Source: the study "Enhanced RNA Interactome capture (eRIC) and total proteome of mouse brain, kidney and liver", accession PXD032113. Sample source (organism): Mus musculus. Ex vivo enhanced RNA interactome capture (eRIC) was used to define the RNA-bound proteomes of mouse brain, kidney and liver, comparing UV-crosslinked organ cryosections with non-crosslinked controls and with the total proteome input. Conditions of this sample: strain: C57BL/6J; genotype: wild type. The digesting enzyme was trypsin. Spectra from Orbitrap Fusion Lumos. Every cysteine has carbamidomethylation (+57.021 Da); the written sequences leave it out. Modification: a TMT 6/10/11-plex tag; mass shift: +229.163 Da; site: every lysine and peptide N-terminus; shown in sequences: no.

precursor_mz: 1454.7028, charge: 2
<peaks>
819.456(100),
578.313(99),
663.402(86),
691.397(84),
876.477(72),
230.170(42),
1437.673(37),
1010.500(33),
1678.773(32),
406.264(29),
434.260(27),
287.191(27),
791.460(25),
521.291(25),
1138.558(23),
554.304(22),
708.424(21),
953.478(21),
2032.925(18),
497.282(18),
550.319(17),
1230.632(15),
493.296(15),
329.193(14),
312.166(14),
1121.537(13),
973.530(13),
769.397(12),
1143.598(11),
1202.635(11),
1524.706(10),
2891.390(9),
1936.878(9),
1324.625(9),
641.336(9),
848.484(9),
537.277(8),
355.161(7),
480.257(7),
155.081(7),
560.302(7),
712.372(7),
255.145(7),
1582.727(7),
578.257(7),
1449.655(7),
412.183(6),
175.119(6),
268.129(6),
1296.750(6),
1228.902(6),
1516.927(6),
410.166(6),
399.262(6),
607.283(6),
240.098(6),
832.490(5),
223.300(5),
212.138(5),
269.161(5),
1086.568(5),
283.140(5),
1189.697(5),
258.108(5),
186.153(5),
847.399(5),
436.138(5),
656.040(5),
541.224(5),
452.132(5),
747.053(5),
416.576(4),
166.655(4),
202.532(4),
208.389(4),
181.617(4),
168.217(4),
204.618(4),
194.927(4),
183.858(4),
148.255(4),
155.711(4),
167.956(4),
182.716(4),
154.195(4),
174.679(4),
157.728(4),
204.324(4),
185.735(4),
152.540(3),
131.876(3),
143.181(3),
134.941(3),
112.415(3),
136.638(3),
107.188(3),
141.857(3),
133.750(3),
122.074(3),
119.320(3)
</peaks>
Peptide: GFSGLQGPP[Oxidation]GSPGSP[Oxidation]GEQGPSGASGPAGPR
Assignment confidence: 0.75
Runners-up: something unlisted (0.25)
Neutral mass: 2907.391 Da
Fragment annotation: [(175.119, "y1"), (329.193, "y3"), (497.282, "y5"), (554.304, "y6"), (641.336, "y7"), (712.372, "y8"), (769.397, "y9"), (953.478, "y11"), (1010.500, "y12"), (1138.558, "y13"), (1324.625, "y15"), (1437.673, "y16"), (1524.706, "y17"), (1678.773, "y19"), (2032.925, "y23"), (287.191, "b1"), (434.260, "b2"), (521.291, "b3"), (578.313, "b4"), (691.397, "b5"), (819.456, "b6"), (876.477, "b7"), (973.530, "b8"), (1086.568, "b9"), (1143.598, "b10"), (1230.632, "b11"), (255.145, "y2-NH3"), (312.166, "y3-NH3"), (480.257, "y5-NH3"), (537.277, "y6-NH3"), (1121.537, "y13-NH3"), (560.302, "b4-H2O"), (406.264, "a2"), (493.296, "a3"), (550.319, "a4"), (663.402, "a5"), (791.460, "a6"), (848.484, "a7"), (1202.635, "a11"), (155.081, "GP internal"), (240.098, "EQ-H2O internal"), (258.108, "EQ internal"), (268.129, "GPP[Oxidation] internal"), (283.140, "QGP internal"), (355.161, "PP[Oxidation]GS internal"), (412.183, "EQGP internal"), (541.224, "PGSP[Oxidation]GE internal"), (230.170, "whole tag")]